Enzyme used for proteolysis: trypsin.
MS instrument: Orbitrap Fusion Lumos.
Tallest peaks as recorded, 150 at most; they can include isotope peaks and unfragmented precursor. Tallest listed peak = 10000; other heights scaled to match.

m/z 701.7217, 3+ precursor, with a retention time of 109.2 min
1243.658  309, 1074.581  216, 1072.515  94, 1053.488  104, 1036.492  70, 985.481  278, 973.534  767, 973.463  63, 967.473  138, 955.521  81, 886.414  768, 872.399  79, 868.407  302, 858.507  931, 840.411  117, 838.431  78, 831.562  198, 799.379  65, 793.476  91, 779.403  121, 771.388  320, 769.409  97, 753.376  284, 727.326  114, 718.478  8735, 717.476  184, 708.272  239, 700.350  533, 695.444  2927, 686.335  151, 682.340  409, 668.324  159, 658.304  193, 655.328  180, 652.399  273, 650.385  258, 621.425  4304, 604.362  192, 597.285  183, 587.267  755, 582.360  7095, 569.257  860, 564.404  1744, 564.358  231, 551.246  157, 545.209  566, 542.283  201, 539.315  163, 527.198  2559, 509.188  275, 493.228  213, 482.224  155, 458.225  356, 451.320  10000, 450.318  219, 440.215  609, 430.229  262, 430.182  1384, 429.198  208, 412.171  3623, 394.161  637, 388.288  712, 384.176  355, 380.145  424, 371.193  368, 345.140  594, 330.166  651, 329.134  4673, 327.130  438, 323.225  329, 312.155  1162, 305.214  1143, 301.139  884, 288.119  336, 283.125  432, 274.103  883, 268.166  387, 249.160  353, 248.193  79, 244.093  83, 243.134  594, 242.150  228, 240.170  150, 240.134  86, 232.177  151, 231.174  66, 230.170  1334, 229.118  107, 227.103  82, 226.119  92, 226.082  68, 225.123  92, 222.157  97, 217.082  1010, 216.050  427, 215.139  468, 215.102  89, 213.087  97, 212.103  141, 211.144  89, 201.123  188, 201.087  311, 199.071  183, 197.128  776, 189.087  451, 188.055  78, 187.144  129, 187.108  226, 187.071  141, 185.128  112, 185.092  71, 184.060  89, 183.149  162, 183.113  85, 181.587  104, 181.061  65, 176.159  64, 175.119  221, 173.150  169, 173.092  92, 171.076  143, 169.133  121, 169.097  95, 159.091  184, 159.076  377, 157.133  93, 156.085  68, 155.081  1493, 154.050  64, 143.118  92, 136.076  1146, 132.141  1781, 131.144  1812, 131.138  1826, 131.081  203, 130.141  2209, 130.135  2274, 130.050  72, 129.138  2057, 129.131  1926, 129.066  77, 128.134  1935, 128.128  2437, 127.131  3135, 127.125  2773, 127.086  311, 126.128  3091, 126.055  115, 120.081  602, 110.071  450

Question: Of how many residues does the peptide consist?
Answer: 18 residues in total.

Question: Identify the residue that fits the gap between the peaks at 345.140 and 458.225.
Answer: The gap comes to 113.085. The residue that fits is leucine or isoleucine (L/I), residue mass 113.084.

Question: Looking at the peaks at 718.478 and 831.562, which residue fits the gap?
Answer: Difference 113.084, in line with leucine or isoleucine (L/I) (residue mass 113.084).

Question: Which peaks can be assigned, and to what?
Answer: 451.320 -> y1 | 564.404 -> y2 | 621.425 -> y3 | 718.478 -> y4 | 831.562 -> y5 | 217.082 -> b2 | 274.103 -> b3 | 345.140 -> b4 | 458.225 -> b5 | 587.267 -> b6 | 771.388 -> b8 | 886.414 -> b9 | 985.481 -> b10 | 1072.515 -> b11 | 199.071 -> b2-H2O | 327.130 -> b4-H2O | 440.215 -> b5-H2O | 569.257 -> b6-H2O | 682.340 -> b7-H2O | 753.376 -> b8-H2O | 868.407 -> b9-H2O | 967.473 -> b10-H2O | 189.087 -> a2 | 430.229 -> a5 | 127.086 -> internal PG-CO | 129.066 -> internal GA | 131.081 -> internal SA-CO | 155.081 -> internal PG | 157.133 -> internal AL-CO | 159.076 -> internal SA | 169.097 -> internal VS-H2O | 173.092 -> internal AE-CO | 183.149 -> internal LP-CO | 185.128 -> internal AL | 187.071 -> internal EG | 187.108 -> internal VS | 201.087 -> internal AE | 211.144 -> internal LP | 215.102 -> internal DV | 215.139 -> internal LE-CO | 225.123 -> internal LE-H2O | 242.150 -> internal GAL | 243.134 -> internal LE | 268.166 -> internal LPG | 288.119 -> internal SAE | 371.193 -> internal EGAL | 429.198 -> internal ELAD | 305.214 -> intact tag | 126.128 -> reporter | 127.125 -> reporter | 127.131 -> reporter | 128.128 -> reporter | 128.134 -> reporter | 129.131 -> reporter | 129.138 -> reporter | 130.135 -> reporter | 130.141 -> reporter | 131.138 -> reporter | 131.144 -> reporter | 132.141 -> reporter | 156.085 -> internal PG iso1

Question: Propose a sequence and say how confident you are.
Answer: SEGALELADVSAELPGLK[TMTpro] [0.99]

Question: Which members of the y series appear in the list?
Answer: y1, y2, y3, y4 and y5.